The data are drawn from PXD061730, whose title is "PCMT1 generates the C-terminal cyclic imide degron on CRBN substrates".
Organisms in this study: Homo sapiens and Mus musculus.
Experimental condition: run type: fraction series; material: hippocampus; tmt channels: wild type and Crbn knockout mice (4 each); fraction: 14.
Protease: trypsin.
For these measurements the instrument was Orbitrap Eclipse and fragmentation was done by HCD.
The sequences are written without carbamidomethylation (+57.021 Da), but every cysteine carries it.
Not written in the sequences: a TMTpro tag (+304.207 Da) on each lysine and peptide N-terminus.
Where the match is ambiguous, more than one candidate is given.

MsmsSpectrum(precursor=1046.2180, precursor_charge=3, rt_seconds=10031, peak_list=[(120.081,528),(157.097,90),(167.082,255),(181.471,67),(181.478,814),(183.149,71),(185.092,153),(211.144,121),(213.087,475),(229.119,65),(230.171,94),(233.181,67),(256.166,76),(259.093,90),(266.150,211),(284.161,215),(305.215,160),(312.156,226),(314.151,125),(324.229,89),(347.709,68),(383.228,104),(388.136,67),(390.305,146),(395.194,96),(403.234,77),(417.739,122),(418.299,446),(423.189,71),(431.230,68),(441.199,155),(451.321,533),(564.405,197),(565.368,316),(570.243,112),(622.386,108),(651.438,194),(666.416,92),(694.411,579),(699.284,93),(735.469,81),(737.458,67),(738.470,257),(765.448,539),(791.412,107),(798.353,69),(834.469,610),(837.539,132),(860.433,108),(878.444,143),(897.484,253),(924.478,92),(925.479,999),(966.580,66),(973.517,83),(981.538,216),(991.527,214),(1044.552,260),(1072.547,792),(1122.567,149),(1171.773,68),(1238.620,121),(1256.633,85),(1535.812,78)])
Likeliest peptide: IFEACFPSVFVPDVEEEVSSLK
Estimated confidence: high, 99%
Mods: only the fixed ones
Calculated monoisotopic mass: 3135.6335 Da
Mass error: -0.4 ppm
Backbone bonds with an ion: 14 of 21
Neutral mass: 3135.632 Da
Stretches of unproven order: P7-S8, V9-V11, P12-E16
Peak assignments: y1 (451.32), y2 (564.41), y3 (651.44), y4 (738.47), y5 (837.54), y6 (966.58), y11 (1535.81), b1 (418.30), b2 (565.37), b3 (694.41), b4 (765.45), b5 (925.48), b6 (1072.55), b8 (1256.63), b8-H2O (1238.62), a1 (390.31), a3 (666.42), a4 (737.46), a5 (897.48), a6 (1044.55), internal PS-CO (157.10), internal PS-H2O (167.08), internal PS (185.09), internal PD (213.09), internal VE (229.12), internal EE (259.09), internal PSV-H2O (266.15), internal PSV (284.16), internal VPD (312.16), internal EEE (388.14), internal FPSV (431.23), internal PDVE (441.20), internal PDVEE (570.24), internal PDVEEE (699.28), imm(F) (120.08), tag ion (305.22)